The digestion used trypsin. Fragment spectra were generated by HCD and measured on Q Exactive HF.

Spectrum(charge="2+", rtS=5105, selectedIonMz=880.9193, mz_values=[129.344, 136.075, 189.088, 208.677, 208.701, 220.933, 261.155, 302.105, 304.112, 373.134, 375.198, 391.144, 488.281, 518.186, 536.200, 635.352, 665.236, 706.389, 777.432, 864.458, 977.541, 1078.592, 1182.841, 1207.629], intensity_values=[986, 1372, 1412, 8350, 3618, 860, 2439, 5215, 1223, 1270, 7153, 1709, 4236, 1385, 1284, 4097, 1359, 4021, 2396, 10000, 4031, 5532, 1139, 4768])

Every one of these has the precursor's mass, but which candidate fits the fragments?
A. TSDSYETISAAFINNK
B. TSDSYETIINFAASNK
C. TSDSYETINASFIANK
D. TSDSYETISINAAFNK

A, which is TSDSYETISAAFINNK.

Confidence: 99%
Assigned peaks: 864.46 y8 | 375.20 y3 | 1078.59 y10 | 1207.63 y11 | 488.28 y4 | 635.35 y5 | 977.54 y9 | 706.39 y6 | 261.16 y2 | 777.43 y7 | 391.14 b4 | 189.09 b2 | 136.08 imm(Y) | 665.24 b6-H2O | 536.20 b5-H2O | 373.13 b4-H2O | 304.11 b3